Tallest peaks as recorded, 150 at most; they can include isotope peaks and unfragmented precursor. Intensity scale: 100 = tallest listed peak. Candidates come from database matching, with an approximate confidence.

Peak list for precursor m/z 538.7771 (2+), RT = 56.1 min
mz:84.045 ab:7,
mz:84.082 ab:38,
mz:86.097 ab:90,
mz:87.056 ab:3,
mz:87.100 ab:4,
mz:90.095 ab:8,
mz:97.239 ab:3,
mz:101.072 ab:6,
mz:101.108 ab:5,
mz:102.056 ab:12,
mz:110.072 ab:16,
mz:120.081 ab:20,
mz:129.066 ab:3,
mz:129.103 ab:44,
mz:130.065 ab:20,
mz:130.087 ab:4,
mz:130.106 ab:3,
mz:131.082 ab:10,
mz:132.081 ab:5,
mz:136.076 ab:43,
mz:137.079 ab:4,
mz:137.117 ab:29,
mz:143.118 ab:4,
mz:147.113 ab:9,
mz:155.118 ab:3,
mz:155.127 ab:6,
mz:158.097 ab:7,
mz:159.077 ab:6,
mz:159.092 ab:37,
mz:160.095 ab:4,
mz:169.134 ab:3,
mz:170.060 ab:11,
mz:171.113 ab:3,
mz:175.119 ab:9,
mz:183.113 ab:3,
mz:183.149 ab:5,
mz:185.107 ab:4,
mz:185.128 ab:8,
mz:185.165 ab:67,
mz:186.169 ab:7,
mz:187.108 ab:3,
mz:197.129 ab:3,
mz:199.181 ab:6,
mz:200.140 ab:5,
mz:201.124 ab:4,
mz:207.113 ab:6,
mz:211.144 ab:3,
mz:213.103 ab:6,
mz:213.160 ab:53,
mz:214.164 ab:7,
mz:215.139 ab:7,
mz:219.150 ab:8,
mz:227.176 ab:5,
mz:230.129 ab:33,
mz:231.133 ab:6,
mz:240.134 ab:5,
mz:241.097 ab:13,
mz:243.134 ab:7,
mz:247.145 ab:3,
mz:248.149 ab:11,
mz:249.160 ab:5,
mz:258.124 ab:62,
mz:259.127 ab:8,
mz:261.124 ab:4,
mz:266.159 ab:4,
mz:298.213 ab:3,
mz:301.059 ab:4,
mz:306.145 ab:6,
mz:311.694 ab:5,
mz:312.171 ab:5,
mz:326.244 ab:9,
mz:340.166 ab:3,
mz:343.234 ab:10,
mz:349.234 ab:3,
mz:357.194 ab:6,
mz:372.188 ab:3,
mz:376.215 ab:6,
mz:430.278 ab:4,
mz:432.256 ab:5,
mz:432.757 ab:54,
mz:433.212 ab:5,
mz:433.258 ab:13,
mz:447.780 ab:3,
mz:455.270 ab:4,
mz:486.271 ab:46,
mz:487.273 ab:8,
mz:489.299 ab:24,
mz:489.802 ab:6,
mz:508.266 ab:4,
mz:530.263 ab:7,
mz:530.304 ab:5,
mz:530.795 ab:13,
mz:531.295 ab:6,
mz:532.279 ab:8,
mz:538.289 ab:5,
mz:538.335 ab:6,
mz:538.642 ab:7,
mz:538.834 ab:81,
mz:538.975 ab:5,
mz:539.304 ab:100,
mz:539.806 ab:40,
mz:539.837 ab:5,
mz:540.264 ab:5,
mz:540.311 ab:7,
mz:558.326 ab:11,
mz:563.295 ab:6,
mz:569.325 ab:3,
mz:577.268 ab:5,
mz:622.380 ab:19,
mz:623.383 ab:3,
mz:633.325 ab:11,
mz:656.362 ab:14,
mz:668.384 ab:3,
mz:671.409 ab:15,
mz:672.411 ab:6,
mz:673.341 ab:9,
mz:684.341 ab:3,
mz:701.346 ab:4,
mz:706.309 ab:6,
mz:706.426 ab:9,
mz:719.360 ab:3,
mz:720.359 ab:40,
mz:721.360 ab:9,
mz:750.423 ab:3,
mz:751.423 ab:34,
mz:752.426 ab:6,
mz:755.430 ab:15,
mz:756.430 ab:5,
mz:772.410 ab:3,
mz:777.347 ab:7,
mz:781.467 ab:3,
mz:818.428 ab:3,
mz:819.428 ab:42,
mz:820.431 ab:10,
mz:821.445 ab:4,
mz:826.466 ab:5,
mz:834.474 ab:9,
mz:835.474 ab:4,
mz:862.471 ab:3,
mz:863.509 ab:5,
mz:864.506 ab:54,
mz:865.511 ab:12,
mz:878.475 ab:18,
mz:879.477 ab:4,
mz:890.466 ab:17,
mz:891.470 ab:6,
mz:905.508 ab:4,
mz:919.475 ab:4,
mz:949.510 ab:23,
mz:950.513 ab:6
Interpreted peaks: y1+ 185.128 | y3+ 433.212 | y4+ 532.279 | y5+ 633.325 | y6+ 720.359 | y7+ 819.428 | y8+ 890.466 | b2+ 258.124 | b3+ 357.194 | y5-CH4SO+ 569.325 | y6-CH4SO+ 656.362 | y7-CH4SO+ 755.430 | y8-CH4SO+ 826.466 | a2+ 230.129 | prec-NH3++ 530.263 | immonium W 159.092 | immonium W 13C 160.095 | a2+ 13C 231.133 | b2+ 13C 259.127 | y6+ 13C 721.360 | y7-CH4SO+ 13C 756.430 | y7+ 13C 820.431 | y8+ 13C 891.470
Candidates:
#1 WAVSTVM(ox)TR(+10) 0.99
PTMs: oxidation on M7 and a heavy SILAC label on R9 | Monoisotopic mass: 1075.5360 Da | Precursor error: +3.4 ppm | Share of listed intensity explained: 19% | Backbone bonds with an ion: 7 of 8 | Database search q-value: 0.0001 | Protein match: Actin-histidine N-methyltransferase (Setd3, Q9W3U1) | Location: 291-299 | Taxon: Drosophila melanogaster | Observed mass: 1075.540 Da

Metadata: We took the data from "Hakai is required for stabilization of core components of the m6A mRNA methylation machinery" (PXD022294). The sample comes from Drosophila melanogaster. Digested with trypsin. Data were collected with HCD fragmentation on Q Exactive Plus.